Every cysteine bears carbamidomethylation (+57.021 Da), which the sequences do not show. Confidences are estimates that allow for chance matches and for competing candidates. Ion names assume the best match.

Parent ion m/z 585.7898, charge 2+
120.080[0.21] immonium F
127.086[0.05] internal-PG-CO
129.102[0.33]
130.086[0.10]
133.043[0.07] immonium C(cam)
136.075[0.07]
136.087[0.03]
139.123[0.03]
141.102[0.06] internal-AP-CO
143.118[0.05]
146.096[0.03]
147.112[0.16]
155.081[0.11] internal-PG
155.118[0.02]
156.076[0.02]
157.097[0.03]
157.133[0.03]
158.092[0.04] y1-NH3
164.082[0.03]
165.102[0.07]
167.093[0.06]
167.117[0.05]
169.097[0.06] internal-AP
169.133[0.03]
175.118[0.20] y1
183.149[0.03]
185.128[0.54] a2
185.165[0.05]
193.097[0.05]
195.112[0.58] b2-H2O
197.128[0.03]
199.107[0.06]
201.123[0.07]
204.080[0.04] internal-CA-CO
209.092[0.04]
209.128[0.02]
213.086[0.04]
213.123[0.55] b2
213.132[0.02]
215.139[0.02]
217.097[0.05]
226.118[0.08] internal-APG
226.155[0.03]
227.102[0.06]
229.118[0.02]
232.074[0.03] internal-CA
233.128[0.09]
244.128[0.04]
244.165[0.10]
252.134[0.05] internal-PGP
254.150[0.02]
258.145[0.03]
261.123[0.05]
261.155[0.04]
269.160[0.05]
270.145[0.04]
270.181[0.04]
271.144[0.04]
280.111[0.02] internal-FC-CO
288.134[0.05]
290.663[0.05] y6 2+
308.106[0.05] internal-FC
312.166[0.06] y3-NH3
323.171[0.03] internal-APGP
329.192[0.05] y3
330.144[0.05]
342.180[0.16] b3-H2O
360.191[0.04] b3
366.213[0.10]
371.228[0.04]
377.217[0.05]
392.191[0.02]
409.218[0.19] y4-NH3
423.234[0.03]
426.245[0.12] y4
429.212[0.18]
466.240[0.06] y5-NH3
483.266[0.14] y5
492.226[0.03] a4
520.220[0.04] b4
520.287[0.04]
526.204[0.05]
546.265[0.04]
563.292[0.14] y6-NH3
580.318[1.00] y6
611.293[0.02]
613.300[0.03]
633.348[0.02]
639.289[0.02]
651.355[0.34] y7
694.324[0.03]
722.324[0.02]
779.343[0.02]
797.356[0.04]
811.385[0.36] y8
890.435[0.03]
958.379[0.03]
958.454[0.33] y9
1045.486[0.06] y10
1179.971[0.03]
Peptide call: (+26)-VSFCAPGPPGR
Conf.: 90%
Other possibilities: nothing close
Modified residues: an acetaldehyde adduct on the N-terminus
Error: -0.1 ppm
Matched intensity: 65%
Bond coverage: 9 of 10
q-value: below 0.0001
Protein match: Ribonucleoprotein PTB-binding 1 (RAVER1, Q8IY67)
Species: Homo sapiens
Order not shown by the fragments: P9-G10

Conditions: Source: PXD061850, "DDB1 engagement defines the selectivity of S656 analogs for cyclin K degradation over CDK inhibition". Sampled organism(s): Homo sapiens. Conditions of this sample: strain: OCI-AML5; material: cells. Digestion of the proteins employed trypsin. The mass spectrometer used was Q Exactive HF, with HCD as the fragmentation method.